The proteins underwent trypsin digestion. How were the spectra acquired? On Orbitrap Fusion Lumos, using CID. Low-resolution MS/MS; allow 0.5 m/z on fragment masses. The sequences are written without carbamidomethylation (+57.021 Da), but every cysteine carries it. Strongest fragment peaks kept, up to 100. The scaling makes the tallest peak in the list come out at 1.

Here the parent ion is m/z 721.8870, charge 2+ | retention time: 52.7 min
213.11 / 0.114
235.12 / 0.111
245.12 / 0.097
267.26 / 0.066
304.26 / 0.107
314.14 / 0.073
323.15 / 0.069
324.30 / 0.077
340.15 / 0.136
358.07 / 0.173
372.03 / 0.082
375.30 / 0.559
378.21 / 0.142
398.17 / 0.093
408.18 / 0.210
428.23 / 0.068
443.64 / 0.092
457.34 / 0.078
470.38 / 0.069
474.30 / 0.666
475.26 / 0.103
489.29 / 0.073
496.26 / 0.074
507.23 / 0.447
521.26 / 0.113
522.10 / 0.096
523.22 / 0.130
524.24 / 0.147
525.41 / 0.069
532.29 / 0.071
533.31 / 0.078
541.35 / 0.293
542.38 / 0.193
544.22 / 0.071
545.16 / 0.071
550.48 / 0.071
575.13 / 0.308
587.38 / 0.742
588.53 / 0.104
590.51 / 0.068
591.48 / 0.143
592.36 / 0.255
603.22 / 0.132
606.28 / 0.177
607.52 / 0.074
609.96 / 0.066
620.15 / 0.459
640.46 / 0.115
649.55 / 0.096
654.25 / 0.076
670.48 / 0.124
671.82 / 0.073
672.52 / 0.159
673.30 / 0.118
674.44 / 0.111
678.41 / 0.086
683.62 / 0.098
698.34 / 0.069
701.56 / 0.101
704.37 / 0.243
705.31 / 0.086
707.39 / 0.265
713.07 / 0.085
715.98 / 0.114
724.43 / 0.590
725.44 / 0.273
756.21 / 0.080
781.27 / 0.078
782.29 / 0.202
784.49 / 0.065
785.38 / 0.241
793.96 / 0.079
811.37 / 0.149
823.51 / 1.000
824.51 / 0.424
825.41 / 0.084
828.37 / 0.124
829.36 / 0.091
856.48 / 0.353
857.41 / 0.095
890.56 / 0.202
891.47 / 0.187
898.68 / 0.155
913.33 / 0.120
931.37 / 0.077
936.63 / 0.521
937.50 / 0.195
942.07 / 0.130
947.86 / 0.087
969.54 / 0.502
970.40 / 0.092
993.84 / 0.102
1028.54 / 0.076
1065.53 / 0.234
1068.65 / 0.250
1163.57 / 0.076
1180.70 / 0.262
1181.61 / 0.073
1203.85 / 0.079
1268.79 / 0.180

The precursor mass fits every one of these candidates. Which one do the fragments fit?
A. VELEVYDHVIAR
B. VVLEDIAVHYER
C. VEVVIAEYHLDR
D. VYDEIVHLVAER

D, VYDEIVHLVAER. Counting the matched b and y ions gives 4 for A, 3 for B, 4 for C and 20 for D.

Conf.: confident, 99%
Peak assignments:
m/z 823.51: y7
m/z 587.38: y5
m/z 474.30: y4
m/z 724.43: y6
m/z 375.30: y3
m/z 936.63: y8
m/z 969.54: b8
m/z 620.15: b5
m/z 507.23: b4
m/z 824.51: y7 iso1
m/z 856.48: b7
m/z 725.44: y6 iso1
m/z 707.39: y6-17
m/z 1180.70: y10
m/z 592.36: a5
m/z 1068.65: b9
m/z 1065.53: y9
m/z 937.50: y8 iso1
m/z 1268.79: b11
m/z 672.52: y11(2+)
m/z 378.21: b3
m/z 235.12: a2
m/z 304.26: y2
m/z 588.53: y5 iso1
m/z 475.26: y4 iso1
m/z 245.12: b2-18
m/z 857.41: b7 iso1
m/z 970.40: b8 iso1
m/z 713.07: precursor-18(2+)
m/z 533.31: y9(2+)
m/z 457.34: y4-17
m/z 1163.57: y10-17
m/z 489.29: b4-18
m/z 1181.61: y10 iso1